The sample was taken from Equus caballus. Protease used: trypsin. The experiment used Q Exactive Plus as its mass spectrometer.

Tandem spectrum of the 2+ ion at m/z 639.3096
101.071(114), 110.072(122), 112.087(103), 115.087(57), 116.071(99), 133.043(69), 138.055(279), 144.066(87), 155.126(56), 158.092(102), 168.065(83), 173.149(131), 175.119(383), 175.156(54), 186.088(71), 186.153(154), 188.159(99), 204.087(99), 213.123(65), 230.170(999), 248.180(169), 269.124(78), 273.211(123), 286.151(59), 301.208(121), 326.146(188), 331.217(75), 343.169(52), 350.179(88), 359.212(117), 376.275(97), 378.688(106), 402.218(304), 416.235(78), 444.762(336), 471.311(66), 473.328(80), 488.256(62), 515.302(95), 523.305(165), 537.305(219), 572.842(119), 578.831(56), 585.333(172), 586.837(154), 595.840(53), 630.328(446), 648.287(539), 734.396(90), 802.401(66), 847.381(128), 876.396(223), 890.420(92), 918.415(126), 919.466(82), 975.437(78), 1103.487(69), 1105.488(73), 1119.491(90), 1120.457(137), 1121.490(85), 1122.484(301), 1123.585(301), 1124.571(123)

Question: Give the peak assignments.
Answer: 101.071 (Q immonium), 112.087 (R-NH3 immonium), 133.043 (C(cam) immonium), 158.092 (y1-NH3), 175.119 (y1), 186.088 (int GAG), 230.170 (cleaved tag), 286.151 (y2-NH3), 343.169 (y3-NH3), 402.218 (b2), 488.256 (y5), 515.302 (b3), 630.328 (b4), 648.287 (y6), 847.381 (b6), 876.396 (y8), 890.420 (a7), 918.415 (b7), 975.437 (b8), 1103.487 (b9)

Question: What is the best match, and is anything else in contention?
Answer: [TMT6plex]-GDLDC[Carbamidomethyl]GAGQR
Certainty: near certain, 99%